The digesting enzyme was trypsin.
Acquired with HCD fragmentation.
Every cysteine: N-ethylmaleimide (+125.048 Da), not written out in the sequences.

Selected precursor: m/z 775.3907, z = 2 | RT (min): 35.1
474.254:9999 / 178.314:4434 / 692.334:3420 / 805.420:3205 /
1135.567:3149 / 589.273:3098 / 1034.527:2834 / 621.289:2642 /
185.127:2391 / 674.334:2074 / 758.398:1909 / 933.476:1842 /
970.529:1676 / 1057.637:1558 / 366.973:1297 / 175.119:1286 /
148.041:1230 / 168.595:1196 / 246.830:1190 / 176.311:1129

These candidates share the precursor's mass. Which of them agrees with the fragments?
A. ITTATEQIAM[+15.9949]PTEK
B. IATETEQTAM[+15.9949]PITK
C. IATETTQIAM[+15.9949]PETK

Final answer: C, IATETTQIAM[+15.9949]PETK. Matched fragment ions of the b and y series: 5 for A, 3 for B and 8 for C.

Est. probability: 99%
Explained peaks: 185.127 [b2], 474.254 [y4], 621.289 [y5], 674.334 [y12-H2O(2+)], 692.334 [y6], 805.420 [y7], 933.476 [y8], 970.529 [y9-CH4SO], 1034.527 [y9], 1135.567 [y10]